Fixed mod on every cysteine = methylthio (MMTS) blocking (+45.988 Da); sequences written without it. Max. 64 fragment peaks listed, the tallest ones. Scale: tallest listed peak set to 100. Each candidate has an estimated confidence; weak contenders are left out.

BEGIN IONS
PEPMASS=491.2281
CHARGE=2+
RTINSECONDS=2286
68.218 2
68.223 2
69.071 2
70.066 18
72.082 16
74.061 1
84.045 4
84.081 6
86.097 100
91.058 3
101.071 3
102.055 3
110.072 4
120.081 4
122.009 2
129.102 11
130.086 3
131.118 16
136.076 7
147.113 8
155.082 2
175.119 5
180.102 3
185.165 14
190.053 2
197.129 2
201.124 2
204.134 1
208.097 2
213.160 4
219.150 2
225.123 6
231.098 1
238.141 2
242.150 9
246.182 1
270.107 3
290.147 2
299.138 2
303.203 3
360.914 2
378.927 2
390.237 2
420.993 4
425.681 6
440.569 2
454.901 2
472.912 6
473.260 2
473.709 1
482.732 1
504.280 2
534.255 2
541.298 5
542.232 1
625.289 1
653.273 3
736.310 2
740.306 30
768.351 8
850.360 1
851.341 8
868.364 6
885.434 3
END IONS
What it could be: {"IQSCNSGVK": "99%"}
PTMs: only the fixed ones
Calculated mass: 980.4419 Da
Protein match: PHD finger protein 3 (PHF3, Q92576)
Position in protein: 558-566
Ion assignments: Imm-V = 72.082 | Imm-Q-NH3 = 84.045 | Imm-K-NH3 = 84.081 | Imm-L/I = 86.097 | Imm-Q = 101.071 | y1-H2O = 129.102 | y1-NH3 = 130.086 | y1 = 147.113 | b2-NH3 = 225.123 | b2 = 242.150 | y2 = 246.182 | y3 = 303.203 | y4 = 390.237 | y8-H2O(2+) = 425.681 | y5 = 504.280 | y6 = 653.273 | y7 = 740.306 | y8-H2O = 850.360 | y8-NH3 = 851.341 | y8 = 868.364

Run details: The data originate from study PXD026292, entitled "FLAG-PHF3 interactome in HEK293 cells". The sample was taken from Homo sapiens. Anti-FLAG M2 immunoprecipitation from transfected HEK293T lysates, glycine elution, reduction/alkylation, trypsin digest, C18 StageTip desalting; nanoLC (PepMap C18, 120 min gradient) on Q Exactive, data-dependent top-12 MS/MS. Experimental condition: strain: HEK293T; material: cells (anti-FLAG immunoprecipitate); time: 48 h after transfection. The sample was digested using trypsin. Note that the data were acquired on Q Exactive with HCD fragmentation.